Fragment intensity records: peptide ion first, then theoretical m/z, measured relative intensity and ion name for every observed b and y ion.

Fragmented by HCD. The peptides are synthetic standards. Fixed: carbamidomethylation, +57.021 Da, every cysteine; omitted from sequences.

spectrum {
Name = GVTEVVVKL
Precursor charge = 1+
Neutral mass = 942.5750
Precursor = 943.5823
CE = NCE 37
157.097 = 25.9 "b2"
258.145 = 55.1 "b3"
260.197 = 54.0 "y2"
359.265 = 13.5 "y3"
387.187 = 100.0 "b4"
458.334 = 6.7 "y4"
486.256 = 80.9 "b5"
585.324 = 15.7 "b6"
}

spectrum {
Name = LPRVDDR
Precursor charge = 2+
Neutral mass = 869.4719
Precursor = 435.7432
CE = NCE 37
175.119 = 100.0 "y1"
211.144 = 2.0 "b2"
290.146 = 61.0 "y2"
330.675 = 2.0 "y5(2+)"
367.245 = 7.0 "b3"
379.201 = 16.0 "y6(2+)"
405.173 = 6.0 "y3"
504.241 = 18.0 "y4"
581.341 = 39.0 "b5"
696.367 = 23.0 "b6"
}

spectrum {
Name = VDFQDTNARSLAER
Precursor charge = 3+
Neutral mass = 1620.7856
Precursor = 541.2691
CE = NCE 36
175.119 = 36.0 "y1"
215.103 = 23.0 "b2"
304.162 = 3.0 "y2"
362.171 = 1.0 "b3"
366.212 = 1.0 "y6(2+)"
375.199 = 5.0 "y3"
401.730 = 4.0 "y7(2+)"
458.752 = 6.0 "y8(2+)"
488.283 = 4.0 "y4"
509.275 = 76.0 "y9(2+)"
566.789 = 66.0 "y10(2+)"
575.315 = 13.0 "y5"
630.818 = 63.0 "y11(2+)"
704.352 = 100.0 "y12(2+)"
761.866 = 75.0 "y13(2+)"
}

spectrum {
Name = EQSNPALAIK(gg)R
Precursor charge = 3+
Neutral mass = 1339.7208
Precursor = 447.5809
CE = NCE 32
175.119 = 15.0 "y1"
258.108 = 6.0 "b2"
265.674 = 2.0 "y3(2+)"
301.193 = 4.0 "y4(2+)"
345.140 = 1.0 "b3"
357.735 = 2.0 "y5(2+)"
417.257 = 24.0 "y2"
441.780 = 21.0 "y7(2+)"
459.183 = 45.0 "b4"
530.341 = 45.0 "y3"
556.236 = 9.0 "b5"
601.378 = 100.0 "y4"
627.273 = 12.0 "b6"
714.462 = 97.0 "y5"
740.357 = 2.0 "b7"
785.499 = 12.0 "y6"
811.394 = 1.0 "b8"
882.552 = 9.0 "y7"
}

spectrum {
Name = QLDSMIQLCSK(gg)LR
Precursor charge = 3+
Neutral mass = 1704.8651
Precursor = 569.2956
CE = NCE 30
175.119 = 10.0 "y1"
242.150 = 19.0 "b2"
288.203 = 13.0 "y2"
309.190 = 2.0 "y4(2+)"
357.177 = 3.0 "b3"
389.205 = 15.0 "y5(2+)"
445.747 = 10.0 "y6(2+)"
509.777 = 8.0 "y7(2+)"
530.341 = 12.0 "y3"
566.319 = 11.0 "y8(2+)"
575.249 = 22.0 "b5"
617.373 = 64.0 "y4"
631.839 = 4.0 "y9(2+)"
675.355 = 3.0 "y10(2+)"
688.333 = 12.0 "b6"
732.869 = 4.0 "y11(2+)"
777.404 = 100.0 "y5"
789.411 = 1.0 "y12(2+)"
816.392 = 7.0 "b7"
890.488 = 72.0 "y6"
1018.546 = 30.0 "y7"
1131.630 = 5.0 "y8"
}

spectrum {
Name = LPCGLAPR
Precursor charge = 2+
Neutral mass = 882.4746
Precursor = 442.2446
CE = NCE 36
175.119 = 6.0 "y1"
211.144 = 5.0 "b2"
272.172 = 10.0 "y2"
337.176 = 4.0 "y6(2+)"
343.209 = 11.0 "y3"
371.175 = 2.0 "b3"
385.703 = 25.0 "y7(2+)"
428.196 = 3.0 "b4"
456.293 = 7.0 "y4"
513.314 = 63.0 "y5"
673.345 = 100.0 "y6"
770.398 = 19.0 "y7"
}

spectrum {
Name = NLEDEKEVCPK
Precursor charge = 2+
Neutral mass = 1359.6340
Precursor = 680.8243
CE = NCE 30
147.113 = 17.0 "y1"
228.134 = 70.0 "b2"
244.166 = 73.0 "y2"
357.177 = 42.0 "b3"
404.196 = 40.0 "y3"
472.204 = 18.0 "b4"
502.740 = 14.0 "y8(2+)"
503.265 = 35.0 "y4"
567.261 = 59.0 "y9(2+)"
623.803 = 68.0 "y10(2+)"
632.307 = 35.0 "y5"
760.402 = 40.0 "y6"
858.384 = 17.0 "b7"
889.445 = 33.0 "y7"
957.452 = 18.0 "b8"
1004.472 = 92.0 "y8"
1117.483 = 19.0 "b9"
1133.514 = 100.0 "y9"
}

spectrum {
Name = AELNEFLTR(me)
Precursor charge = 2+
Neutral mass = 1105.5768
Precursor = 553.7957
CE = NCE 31
189.135 = 10.0 "y1"
201.087 = 79.0 "b2"
290.182 = 21.0 "y2"
314.171 = 8.0 "b3"
397.214 = 2.0 "y6(2+)"
403.266 = 33.0 "y3"
428.214 = 3.0 "b4"
453.756 = 5.0 "y7(2+)"
550.335 = 64.0 "y4"
557.257 = 4.0 "b5"
679.377 = 51.0 "y5"
793.420 = 100.0 "y6"
906.504 = 75.0 "y7"
1035.547 = 2.0 "y8"
}